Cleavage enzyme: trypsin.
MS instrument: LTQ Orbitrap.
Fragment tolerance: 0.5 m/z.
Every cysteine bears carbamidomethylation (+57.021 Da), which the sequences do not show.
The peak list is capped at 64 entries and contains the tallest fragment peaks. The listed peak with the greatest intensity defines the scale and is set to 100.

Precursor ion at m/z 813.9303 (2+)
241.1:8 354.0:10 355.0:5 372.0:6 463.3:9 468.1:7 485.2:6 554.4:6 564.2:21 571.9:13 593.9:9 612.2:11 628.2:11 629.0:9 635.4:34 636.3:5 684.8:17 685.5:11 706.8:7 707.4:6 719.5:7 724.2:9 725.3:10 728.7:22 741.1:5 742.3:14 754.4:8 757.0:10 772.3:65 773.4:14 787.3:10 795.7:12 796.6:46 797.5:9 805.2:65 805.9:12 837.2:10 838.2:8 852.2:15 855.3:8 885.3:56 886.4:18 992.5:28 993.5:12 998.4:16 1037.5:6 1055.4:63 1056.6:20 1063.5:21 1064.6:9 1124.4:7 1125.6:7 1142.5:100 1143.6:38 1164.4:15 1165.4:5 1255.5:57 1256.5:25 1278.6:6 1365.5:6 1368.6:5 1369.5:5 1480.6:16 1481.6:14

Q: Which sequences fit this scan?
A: NGSIISGILHATNSDK
Conf.: 99%

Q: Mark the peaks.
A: 241.1 b3-H2O; 354.0 b4-H2O; 372.0 b4; 463.3 y4; 468.1 b5-NH3; 485.2 b5; 554.4 b6-H2O; 564.2 y5; 571.9 y11^2; 612.2 b7-NH3; 628.2 y12^2; 635.4 y6; 636.3 y6 iso1; 684.8 y13^2; 719.5 y14-H2O^2; 725.3 b8-NH3; 742.3 b8; 757.0 y15^2; 772.3 y7; 773.4 y7 iso1; 805.2 parent-H2O^2; 855.3 b9; 885.3 y8; 886.4 y8 iso1; 992.5 b10; 993.5 b10 iso1; 998.4 y9; 1037.5 y10-H2O; 1055.4 y10; 1056.6 y10 iso1; 1063.5 b11; 1064.6 b11 iso1; 1124.4 y11-H2O; 1125.6 y11-NH3; 1142.5 y11; 1143.6 y11 iso1; 1255.5 y12; 1256.5 y12 iso1; 1278.6 b13; 1365.5 b14; 1368.6 y13; 1369.5 y13 iso1; 1480.6 b15; 1481.6 b15 iso1